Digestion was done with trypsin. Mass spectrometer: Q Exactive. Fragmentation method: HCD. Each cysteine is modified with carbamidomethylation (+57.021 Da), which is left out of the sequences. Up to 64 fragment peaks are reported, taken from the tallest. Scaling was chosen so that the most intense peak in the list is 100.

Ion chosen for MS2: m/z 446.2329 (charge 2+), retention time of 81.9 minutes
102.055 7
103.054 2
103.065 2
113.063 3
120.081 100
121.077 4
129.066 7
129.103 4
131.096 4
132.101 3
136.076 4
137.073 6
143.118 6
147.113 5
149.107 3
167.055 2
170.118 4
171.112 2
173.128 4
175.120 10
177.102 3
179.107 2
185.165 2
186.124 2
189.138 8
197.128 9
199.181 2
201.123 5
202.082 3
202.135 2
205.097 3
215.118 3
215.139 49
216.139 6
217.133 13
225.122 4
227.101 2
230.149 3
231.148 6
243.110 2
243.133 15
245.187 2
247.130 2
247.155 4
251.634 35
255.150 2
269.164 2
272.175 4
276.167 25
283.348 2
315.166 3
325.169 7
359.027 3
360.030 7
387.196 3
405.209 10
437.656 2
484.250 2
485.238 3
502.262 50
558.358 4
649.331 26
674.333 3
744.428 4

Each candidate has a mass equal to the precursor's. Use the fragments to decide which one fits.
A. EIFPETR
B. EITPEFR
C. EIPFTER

Which one? A, EIFPETR.

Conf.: 0.99
Fragment annotation:
102.055	a1+
120.081	imm F
175.120	y1+
215.139	a2+
225.122	b2-H2O+
227.101	internal PE
243.133	b2+
251.634	y4++
276.167	y2+
325.169	y5++
387.196	y3-H2O+
405.209	y3+
484.250	y4-H2O+
485.238	y4-NH3+
502.262	y4+
649.331	y5+